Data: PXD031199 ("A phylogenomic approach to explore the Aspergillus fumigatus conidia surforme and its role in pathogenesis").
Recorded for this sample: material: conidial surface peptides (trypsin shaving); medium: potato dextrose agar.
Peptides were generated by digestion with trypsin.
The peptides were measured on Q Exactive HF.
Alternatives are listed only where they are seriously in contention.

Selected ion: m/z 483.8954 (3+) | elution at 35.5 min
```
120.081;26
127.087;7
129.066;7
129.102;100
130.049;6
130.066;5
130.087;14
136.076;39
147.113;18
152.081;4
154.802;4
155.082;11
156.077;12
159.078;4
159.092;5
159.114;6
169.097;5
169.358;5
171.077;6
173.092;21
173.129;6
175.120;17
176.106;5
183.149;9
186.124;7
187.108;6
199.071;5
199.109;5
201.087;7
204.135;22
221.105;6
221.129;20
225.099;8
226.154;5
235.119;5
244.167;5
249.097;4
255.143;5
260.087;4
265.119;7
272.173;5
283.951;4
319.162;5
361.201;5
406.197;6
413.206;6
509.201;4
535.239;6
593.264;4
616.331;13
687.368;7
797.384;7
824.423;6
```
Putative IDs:
  AESNSHHAPLSDGK | 0.99
Formula: C59H92N20O23; Monoisotopic mass: 1448.6644 Da; Share of listed intensity explained: 45%; Bond coverage: 8 of 13
Ion assignments: 129.102 = y1-H2O, 130.087 = y1-NH3, 147.113 = y1, 173.092 = a2, 186.124 = y2-H2O, 187.108 = y2-NH3, 201.087 = b2, 204.135 = y2, 260.087 = int. SDG, 319.162 = y3, 406.197 = y4, 413.206 = int. PLSD, 616.331 = y6, 687.368 = y7, 824.423 = y8